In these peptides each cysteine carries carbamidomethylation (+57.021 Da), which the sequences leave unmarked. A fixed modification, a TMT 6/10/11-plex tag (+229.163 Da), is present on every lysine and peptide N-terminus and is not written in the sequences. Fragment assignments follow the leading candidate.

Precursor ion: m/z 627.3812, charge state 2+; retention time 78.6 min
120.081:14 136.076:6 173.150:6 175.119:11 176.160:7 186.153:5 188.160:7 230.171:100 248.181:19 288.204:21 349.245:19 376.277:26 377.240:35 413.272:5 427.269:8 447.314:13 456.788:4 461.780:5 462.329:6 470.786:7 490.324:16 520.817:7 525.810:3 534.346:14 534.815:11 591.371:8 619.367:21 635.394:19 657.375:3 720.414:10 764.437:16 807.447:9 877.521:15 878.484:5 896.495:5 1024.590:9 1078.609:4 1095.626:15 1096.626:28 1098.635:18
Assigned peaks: immonium F 120.081; tag ion 230.171; a1 349.245; y1 376.277; b1 377.240; y2 447.314; a2 462.329; b2 490.324; y3 534.346; a3 591.371; b3 619.367; y4 635.394; b4 720.414; y5 764.437; b5 807.447; y6 877.521; b6 878.484
Peptide call: FLETSAK (confidence 50%); else FIETSAK (confidence 50%)

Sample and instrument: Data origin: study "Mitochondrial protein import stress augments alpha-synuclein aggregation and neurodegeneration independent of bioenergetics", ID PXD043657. The sample was obtained from Mus musculus. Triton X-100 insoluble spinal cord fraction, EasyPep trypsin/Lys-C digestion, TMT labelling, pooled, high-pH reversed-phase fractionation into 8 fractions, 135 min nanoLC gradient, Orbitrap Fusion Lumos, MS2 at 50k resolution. The sample: material: spinal cord, Triton X-100 insoluble fraction; extract: 0.5% Triton X-100 insoluble fraction. The protease used was trypsin. The experiment used Orbitrap Fusion Lumos as its mass spectrometer.